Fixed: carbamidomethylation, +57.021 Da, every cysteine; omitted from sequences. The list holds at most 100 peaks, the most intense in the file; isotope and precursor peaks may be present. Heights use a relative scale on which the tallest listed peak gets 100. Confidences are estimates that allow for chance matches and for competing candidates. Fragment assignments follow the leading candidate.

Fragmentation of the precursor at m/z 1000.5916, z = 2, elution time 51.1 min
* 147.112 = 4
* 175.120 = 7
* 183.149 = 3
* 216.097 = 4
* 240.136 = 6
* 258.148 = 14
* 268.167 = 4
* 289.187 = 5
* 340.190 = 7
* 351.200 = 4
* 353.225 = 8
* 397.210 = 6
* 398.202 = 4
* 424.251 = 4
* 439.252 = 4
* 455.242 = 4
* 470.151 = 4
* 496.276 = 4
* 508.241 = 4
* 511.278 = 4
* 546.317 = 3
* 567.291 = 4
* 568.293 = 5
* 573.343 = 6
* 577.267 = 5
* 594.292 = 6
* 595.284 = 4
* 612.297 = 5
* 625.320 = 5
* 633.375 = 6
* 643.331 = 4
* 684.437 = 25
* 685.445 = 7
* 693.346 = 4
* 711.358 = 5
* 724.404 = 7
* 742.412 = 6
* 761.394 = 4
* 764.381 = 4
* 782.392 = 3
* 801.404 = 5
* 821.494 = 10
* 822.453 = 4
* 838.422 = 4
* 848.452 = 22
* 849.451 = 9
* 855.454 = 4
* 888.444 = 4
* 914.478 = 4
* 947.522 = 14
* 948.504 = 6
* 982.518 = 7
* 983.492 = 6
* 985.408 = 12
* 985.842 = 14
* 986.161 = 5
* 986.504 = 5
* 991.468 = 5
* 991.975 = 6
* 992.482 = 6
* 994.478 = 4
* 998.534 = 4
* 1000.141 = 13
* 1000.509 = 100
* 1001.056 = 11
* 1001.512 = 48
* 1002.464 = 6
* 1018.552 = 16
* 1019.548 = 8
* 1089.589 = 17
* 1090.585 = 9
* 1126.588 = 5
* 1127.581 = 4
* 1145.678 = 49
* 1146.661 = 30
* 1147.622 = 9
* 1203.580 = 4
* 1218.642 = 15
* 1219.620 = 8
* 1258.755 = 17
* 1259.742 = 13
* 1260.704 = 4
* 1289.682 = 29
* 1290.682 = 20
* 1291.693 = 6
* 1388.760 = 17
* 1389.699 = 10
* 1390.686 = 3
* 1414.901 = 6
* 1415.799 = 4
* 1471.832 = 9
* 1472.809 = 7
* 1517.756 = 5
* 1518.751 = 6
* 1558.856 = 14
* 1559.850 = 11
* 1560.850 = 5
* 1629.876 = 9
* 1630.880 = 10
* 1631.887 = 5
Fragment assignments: 147.11 -> y(1) | 684.44 -> y(6) | 821.49 -> y(7) | 1145.68 -> y(10) | 573.34 -> y(10)++ | 1258.76 -> y(11) | 258.15 -> b(3) | 643.33 -> b(8) | 742.41 -> b(9) | 240.14 -> b(3)-H2O | 353.23 -> b(4)-H2O | 424.25 -> b(5)-H2O | 625.32 -> b(8)-H2O | 724.40 -> b(9)-H2O | 685.45 -> y(6) iso1
What it could be:
1. GVTIASGGVLPNIHPE[+14.0157]LLAK (30%)
2. GVTIASGGVLPNIHPELLAK[+14.0157] (5%)
The doubt is over which residue is modified.
Observed mass: 1999.169 Da

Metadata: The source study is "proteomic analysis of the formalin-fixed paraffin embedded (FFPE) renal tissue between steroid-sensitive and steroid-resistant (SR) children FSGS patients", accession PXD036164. The origin of the sample is Homo sapiens. Sample conditions: material: kidney biopsy, formalin-fixed paraffin-embedded; clinical group: focal segmental glomerulosclerosis (children). The peptides result from digestion with trypsin. Instrument: Q Exactive HF; fragmentation: HCD.